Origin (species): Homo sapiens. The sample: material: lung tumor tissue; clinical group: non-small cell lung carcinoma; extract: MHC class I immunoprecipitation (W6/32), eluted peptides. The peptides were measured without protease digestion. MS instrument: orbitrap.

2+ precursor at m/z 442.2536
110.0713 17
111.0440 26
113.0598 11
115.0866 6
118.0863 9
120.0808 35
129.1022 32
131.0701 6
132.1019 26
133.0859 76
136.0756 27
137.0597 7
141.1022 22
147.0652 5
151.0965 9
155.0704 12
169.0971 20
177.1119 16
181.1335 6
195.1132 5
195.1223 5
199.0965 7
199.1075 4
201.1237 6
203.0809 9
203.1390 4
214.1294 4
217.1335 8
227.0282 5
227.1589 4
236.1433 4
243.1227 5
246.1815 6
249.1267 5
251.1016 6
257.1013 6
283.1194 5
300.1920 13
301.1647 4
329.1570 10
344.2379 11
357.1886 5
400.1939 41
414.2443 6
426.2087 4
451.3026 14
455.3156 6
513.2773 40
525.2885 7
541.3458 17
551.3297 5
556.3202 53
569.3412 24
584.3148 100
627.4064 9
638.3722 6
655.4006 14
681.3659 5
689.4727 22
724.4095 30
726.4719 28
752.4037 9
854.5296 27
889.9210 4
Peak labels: y1+ 132.1019, y2+ 203.1390, y3+ 300.1920, b2+ 214.1294, b4+ 400.1939, b5+ 513.2773, b6+ 584.3148, b7+ 681.3659, b8+ 752.4037, a6+ 556.3202, a8+ 724.4095
Best hit: GRADLAPAL, confident, 99%
Modifications: none
Theoretical neutral mass: 882.4923 Da
Share of listed intensity explained: 33%
Bond coverage: 6 of 8
Protein: Spermatogenesis-associated protein 2-like protein (SPATA2L, Q8IUW3)
Protein positions: 63-71
Observed mass: 882.493 Da